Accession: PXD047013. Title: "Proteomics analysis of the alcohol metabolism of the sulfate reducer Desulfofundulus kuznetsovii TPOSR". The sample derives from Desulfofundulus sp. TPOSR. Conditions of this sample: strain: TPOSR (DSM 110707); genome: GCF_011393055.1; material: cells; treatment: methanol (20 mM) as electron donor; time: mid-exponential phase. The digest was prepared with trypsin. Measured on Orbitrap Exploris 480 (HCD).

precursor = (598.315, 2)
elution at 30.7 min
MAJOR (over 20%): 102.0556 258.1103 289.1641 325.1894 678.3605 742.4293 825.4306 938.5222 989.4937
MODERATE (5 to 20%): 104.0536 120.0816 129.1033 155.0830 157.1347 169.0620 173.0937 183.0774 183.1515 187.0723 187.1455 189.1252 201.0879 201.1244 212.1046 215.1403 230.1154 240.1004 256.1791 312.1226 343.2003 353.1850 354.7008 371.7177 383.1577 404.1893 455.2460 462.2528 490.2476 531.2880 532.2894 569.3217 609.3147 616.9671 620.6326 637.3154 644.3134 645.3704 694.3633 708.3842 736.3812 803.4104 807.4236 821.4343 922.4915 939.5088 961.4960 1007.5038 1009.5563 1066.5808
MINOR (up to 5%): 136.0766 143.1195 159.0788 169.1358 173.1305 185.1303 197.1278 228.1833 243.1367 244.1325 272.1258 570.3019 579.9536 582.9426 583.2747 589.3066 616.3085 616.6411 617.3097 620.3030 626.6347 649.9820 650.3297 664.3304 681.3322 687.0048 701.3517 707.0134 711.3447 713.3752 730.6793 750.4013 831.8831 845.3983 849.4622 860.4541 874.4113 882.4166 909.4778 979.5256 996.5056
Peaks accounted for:
ion	m/z
a1	102.0556
imm(F)	120.0816
internal-AL-CO	157.1347
a2	159.0788
b2-H2O	169.0620
internal-AL	185.1303
b2	187.0723
y2	189.1252
a3	230.1154
b3-H2O	240.1004
b3	258.1103
b4-H2O	353.1850
internal-FRGE	490.2476
y5	531.2880
precursor-H2O^2+	589.3066
y6	678.3605
y7-H2O	807.4236
b7	821.4343
y7	825.4306
b8-H2O	860.4541
y8	938.5222
b9-H2O	989.4937
b9	1007.5038
y9	1009.5563
y10	1066.5808
Peptide call: EGALFFRGEVA (confidence 99%)
Modifications: none
Matched intensity: 47%
Backbone bonds with an ion: 8 of 10
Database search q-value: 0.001
Source protein: Putative adenylylsulfate reductase-associated electron transfer protein QmoB (SAMN02745219_03060, A0A1M6L585)
Peptide ends: one end was not made by the enzyme
Order not fixed by the main ion series: G8-E9, V10-A11